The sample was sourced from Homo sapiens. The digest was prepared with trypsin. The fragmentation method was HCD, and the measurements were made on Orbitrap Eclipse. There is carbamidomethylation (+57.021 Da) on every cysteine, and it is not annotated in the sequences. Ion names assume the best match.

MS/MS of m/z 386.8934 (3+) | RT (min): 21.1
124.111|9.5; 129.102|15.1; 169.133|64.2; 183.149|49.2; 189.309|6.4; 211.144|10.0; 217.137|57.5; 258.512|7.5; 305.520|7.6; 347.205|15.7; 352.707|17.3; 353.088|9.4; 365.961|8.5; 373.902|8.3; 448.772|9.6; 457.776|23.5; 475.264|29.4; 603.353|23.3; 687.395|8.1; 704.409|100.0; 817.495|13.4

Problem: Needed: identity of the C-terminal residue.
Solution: Arginine, R.

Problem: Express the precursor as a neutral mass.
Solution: 1157.658 Da, the result of (m/z minus 1.00728) times 3.

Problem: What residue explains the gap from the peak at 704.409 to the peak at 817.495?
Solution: The gap is 113.086, which matches leucine or isoleucine (L/I), residue mass 113.084.

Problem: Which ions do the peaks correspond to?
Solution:
347.205 → y3
475.264 → y4
603.353 → y5
704.409 → y6
352.707 → y6++
817.495 → y7
457.776 → y8++
305.520 → y8+++
448.772 → y8-H2O++
217.137 → a2
183.149 → internal PI-CO
211.144 → internal PI

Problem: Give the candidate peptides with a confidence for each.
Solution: IMPITKQATR (99%)